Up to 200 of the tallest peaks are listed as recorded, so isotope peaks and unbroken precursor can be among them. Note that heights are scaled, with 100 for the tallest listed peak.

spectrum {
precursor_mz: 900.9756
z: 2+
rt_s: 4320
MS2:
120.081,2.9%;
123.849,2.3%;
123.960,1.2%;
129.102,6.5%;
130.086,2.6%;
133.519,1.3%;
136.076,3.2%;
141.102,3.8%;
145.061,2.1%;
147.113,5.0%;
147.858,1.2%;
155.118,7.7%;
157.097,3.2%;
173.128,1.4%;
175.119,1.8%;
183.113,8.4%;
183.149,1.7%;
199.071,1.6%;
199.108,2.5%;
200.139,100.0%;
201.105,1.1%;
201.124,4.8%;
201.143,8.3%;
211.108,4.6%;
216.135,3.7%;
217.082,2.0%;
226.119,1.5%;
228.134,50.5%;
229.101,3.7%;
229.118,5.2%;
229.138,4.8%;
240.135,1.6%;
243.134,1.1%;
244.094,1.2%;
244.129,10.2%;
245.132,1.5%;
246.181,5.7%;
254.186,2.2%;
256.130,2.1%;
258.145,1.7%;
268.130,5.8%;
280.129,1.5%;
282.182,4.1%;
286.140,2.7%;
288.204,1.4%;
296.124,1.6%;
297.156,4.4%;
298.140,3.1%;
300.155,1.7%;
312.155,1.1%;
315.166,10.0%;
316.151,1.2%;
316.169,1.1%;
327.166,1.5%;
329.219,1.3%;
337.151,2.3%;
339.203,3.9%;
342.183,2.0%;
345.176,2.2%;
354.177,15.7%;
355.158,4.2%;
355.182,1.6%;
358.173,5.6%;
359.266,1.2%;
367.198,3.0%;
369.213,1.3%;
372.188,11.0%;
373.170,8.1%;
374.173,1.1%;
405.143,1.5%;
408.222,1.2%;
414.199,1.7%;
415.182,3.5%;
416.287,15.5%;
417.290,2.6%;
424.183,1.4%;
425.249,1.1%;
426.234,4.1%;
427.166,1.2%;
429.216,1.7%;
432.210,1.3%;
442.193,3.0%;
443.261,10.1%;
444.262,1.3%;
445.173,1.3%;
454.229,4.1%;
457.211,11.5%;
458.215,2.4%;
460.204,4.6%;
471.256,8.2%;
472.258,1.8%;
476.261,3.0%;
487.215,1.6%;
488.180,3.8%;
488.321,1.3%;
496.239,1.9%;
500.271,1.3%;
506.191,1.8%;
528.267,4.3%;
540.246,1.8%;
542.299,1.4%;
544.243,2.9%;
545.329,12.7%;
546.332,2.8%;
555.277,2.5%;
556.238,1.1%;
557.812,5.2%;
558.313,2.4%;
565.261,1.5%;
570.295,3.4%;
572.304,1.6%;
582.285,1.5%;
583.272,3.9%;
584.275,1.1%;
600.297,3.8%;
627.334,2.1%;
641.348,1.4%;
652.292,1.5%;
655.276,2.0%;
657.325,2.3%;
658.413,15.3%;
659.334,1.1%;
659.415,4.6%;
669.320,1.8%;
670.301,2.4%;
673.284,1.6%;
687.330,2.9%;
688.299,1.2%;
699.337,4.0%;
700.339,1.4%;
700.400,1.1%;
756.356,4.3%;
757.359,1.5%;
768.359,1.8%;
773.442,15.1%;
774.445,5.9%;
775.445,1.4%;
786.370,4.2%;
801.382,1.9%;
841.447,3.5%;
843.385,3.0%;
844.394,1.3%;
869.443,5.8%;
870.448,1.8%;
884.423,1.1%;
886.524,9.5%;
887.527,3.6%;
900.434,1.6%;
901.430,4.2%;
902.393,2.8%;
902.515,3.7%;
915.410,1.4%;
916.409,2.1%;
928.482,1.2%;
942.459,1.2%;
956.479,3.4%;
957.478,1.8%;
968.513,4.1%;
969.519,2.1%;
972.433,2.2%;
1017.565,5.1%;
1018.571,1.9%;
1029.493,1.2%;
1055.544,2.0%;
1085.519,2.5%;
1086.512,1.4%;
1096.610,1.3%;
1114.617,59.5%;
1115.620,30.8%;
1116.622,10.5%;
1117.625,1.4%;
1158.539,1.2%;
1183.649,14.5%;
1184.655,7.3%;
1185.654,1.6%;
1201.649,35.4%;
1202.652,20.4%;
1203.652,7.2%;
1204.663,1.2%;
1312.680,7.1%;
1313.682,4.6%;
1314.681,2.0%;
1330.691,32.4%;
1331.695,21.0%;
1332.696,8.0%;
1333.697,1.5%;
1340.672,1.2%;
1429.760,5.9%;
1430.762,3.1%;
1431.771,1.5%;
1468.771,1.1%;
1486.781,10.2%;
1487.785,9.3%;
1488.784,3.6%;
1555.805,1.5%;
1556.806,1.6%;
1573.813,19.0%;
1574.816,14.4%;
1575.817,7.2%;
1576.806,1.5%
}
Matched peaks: {"147.113": "y1 +K", "246.181": "y2 +V", "359.266": "y3 +L", "416.287": "y4 +G", "545.329": "y5 +E", "658.413": "y6 +I", "773.442": "y7 +D", "886.524": "y8 +I", "1017.565": "y9 +M", "1114.617": "y10 +P", "557.812": "y10 2+", "1201.649": "y11 +S", "1330.691": "y12 +E", "1429.760": "y13 +V", "1486.781": "y14 +G", "1573.813": "y15 +S", "228.134": "b2 +NI", "315.166": "b3 +S", "372.188": "b4 +G", "471.256": "b5 +V", "600.297": "b6 +E", "687.330": "b7 +S", "129.102": "y1-H2O", "130.086": "y1-NH3", "1096.610": "y10-H2O", "1183.649": "y11-H2O", "1312.680": "y12-H2O", "1468.771": "y14-H2O", "1555.805": "y15-H2O", "211.108": "b2-NH3", "297.156": "b3-H2O", "298.140": "b3-NH3", "354.177": "b4-H2O", "355.158": "b4-NH3", "454.229": "b5-NH3", "582.285": "b6-H2O", "583.272": "b6-NH3", "669.320": "b7-H2O", "670.301": "b7-NH3", "200.139": "a2", "443.261": "a5", "572.304": "a6", "659.334": "a7", "145.061": "internal-SG", "157.097": "internal-GV", "173.128": "internal-IS-CO", "183.113": "internal-IS-H2O", "199.071": "internal-ES-H2O", "201.105": "internal-PM-CO", "201.124": "internal-IS", "217.082": "internal-ES", "226.119": "internal-SGV-H2O", "229.101": "internal-PM", "229.118": "internal-VE", "240.135": "internal-ISG-H2O", "243.134": "internal-IE", "244.129": "internal-SGV", "245.132": "internal-MI", "258.145": "internal-ISG", "268.130": "internal-GVE-H2O", "286.140": "internal-GVE", "300.155": "internal-IEG", "316.151": "internal-VES", "342.183": "internal-PMI", "373.170": "internal-SGVE", "415.182": "internal-DIEG", "429.216": "internal-SPMI", "445.173": "internal-ESPM", "457.211": "internal-PMID", "570.295": "internal-PMIDI", "699.337": "internal-PMIDIE", "201.143": "a2 isotope", "229.138": "b2 isotope", "316.169": "b3 isotope", "355.182": "b4-H2O isotope", "374.173": "internal-SGVE isotope", "417.290": "y4 isotope", "444.262": "a5 isotope", "458.215": "internal-PMID isotope", "472.258": "b5 isotope", "546.332": "y5 isotope", "558.313": "y10 2+ isotope", "584.275": "b6-NH3 isotope", "659.415": "y6 isotope", "700.339": "internal-PMIDIE isotope", "774.445": "y7 isotope", "775.445": "y7 2nd isotope", "887.527": "y8 isotope", "1018.571": "y9 isotope", "1115.620": "y10 isotope", "1116.622": "y10 2nd isotope", "1117.625": "y10 3rd isotope", "1184.655": "y11-H2O isotope", "1185.654": "y11-H2O 2nd isotope", "1202.652": "y11 isotope", "1203.652": "y11 2nd isotope", "1204.663": "y11 3rd isotope", "1313.682": "y12-H2O isotope", "1314.681": "y12-H2O 2nd isotope", "1331.695": "y12 isotope", "1332.696": "y12 2nd isotope", "1333.697": "y12 3rd isotope", "1430.762": "y13 isotope", "1431.771": "y13 2nd isotope", "1487.785": "y14 isotope", "1488.784": "y14 2nd isotope", "1556.806": "y15-H2O isotope", "1574.816": "y15 isotope", "1575.817": "y15 2nd isotope"}
Candidate peptides:
1. NISGVESPMIDIEGLVK - 0.99
Formula: C78H133N19O27S | Share of listed intensity explained: 80% | Bonds covered: 15 of 16 | Precursor neutral mass: 1799.937 Da | Order taken from the database: N1-I2

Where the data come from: Proteolytic enzyme: trypsin. Recorded with HCD fragmentation (instrument: Orbitrap Exploris 480).